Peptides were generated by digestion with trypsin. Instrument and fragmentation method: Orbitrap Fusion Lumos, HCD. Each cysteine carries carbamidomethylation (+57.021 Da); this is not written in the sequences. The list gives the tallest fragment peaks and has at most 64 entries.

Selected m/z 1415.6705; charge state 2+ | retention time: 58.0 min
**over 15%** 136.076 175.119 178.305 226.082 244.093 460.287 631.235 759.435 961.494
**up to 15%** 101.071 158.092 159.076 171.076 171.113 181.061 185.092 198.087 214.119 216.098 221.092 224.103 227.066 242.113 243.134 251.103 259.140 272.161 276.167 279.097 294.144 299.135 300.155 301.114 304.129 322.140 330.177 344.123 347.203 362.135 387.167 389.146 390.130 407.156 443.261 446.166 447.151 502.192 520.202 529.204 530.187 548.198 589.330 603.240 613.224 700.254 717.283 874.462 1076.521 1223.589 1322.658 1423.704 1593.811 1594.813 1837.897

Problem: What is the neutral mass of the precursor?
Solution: Multiplying (m/z − 1.00728) by 2 gives a neutral mass of 2829.326 Da.

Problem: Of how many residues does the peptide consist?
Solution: Residue count: 26.

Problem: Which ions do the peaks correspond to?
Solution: 101.071: a1 | 136.076: immonium Y | 158.092: y1-NH3 | 159.076: internal GT | 171.113: internal GL | 175.119: y1 | 216.098: a2 | 221.092: internal YG | 226.082: b2-H2O | 227.066: b2-NH3 | 243.134: internal LE | 244.093: b2 | 251.103: internal DY-CO | 259.140: y2-NH3 | 272.161: internal GLT | 276.167: y2 | 279.097: internal DY | 300.155: internal EGL | 301.114: internal NEG | 304.129: internal YGT-H2O | 322.140: internal YGT | 330.177: y3-NH3 | 347.203: y3 | 389.146: b3-H2O | 390.130: b3-NH3 | 407.156: b3 | 443.261: y4-NH3 | 446.166: b4-H2O | 447.151: b4-NH3 | 460.287: y4 | 548.198: b5-NH3 | 589.330: y5 | 759.435: y7 | 874.462: y8 | 961.494: y9 | 1076.521: y10 | 1223.589: y11 | 1322.658: y12 | 1423.704: y13 | 1593.811: y15 | 1594.813: y15+i

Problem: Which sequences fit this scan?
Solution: QDYGTTSQINEGLTVFDSDGLELATR - 0.99

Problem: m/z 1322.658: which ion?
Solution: m/z: 1322.658 | Ion: y12 | Description: the last 12 residues (VFDSDGLELATR), charge 1+

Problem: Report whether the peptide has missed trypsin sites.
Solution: Zero missed sites.